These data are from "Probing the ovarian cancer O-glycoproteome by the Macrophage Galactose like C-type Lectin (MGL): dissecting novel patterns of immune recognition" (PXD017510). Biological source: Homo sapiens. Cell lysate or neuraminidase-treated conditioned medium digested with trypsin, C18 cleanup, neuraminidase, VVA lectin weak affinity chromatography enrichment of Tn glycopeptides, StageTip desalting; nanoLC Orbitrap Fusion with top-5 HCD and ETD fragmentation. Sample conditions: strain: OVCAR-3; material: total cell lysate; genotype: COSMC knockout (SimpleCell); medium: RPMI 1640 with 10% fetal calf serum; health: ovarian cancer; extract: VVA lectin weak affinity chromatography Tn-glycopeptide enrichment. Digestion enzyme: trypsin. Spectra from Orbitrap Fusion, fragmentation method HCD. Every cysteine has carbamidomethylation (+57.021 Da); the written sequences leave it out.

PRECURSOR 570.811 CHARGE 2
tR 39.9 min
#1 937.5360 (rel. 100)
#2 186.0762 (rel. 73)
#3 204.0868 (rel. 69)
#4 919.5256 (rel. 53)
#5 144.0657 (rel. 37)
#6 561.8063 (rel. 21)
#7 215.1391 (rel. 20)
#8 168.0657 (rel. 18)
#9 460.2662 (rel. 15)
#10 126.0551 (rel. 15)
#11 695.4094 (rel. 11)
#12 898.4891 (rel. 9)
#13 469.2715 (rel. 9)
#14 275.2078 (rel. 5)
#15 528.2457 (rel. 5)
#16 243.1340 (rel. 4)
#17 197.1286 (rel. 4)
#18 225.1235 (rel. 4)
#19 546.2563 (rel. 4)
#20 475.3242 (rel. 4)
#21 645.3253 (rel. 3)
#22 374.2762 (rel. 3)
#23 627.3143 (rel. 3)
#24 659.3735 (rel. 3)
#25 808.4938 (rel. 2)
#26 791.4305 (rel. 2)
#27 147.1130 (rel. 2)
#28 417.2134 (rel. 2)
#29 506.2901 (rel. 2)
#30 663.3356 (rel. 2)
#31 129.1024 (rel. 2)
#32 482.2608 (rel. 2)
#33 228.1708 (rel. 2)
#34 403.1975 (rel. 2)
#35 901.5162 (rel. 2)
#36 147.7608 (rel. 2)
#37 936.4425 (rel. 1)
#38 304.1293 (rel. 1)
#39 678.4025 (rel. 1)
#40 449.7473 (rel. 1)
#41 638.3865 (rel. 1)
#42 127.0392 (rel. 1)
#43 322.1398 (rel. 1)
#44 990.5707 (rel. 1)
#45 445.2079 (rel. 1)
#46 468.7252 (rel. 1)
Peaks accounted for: 147.1130 y1+ +K; 275.2078 y2+ +K; 374.2762 y3+ +V; 678.4025 y4+ +T(hexnac); 898.4891 y6+ +GY; 449.7473 y6++; 506.2901 y7++ +L; 243.1340 b2+ +EL; 129.1024 y1-H2O+; 225.1235 b2-H2O+; 445.2079 b4-H2O+; 215.1391 a2+; 561.8063 precursor-H2O++
Best hit: ELGYT(hexnac)VKK
P(correct): 0.35
Alternatives: something else [0.65]